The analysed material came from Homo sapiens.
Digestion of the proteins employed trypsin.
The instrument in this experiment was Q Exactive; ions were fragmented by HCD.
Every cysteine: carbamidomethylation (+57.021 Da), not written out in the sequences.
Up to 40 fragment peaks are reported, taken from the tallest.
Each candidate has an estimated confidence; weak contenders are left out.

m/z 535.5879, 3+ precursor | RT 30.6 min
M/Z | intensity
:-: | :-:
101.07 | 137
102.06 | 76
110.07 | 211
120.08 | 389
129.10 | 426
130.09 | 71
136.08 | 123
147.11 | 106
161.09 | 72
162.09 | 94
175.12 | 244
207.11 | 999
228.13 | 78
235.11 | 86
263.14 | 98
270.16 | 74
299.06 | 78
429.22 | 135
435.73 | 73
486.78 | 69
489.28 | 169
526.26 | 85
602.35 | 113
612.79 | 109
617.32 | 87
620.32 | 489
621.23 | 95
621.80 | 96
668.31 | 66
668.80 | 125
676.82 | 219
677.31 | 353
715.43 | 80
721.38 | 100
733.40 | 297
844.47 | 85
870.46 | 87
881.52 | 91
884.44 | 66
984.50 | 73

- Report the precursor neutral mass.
  Subtract 1.00728 from the m/z and multiply the result by 3: 1603.742 Da.

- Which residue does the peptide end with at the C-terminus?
  Arginine [R].

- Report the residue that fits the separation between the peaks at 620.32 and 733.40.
  Taking the difference yields 113.08, in agreement with leucine or isoleucine (L/I), residue mass 113.08.

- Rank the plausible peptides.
  SFQEENHIMSNLR
Match confidence: 0.99

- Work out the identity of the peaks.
  101.07,imm(Q)
102.06,imm(E)
110.07,imm(H)
120.08,imm(F)
175.12,y1
207.11,a2
228.13,internal NL
235.11,b2
435.73,y7(2+)
489.28,y4
612.79,y10-H2O(2+)
620.32,y5
621.80,y10(2+)
676.82,y11-H2O(2+)
677.31,y11-NH3(2+)
733.40,y6
870.46,y7
984.50,y8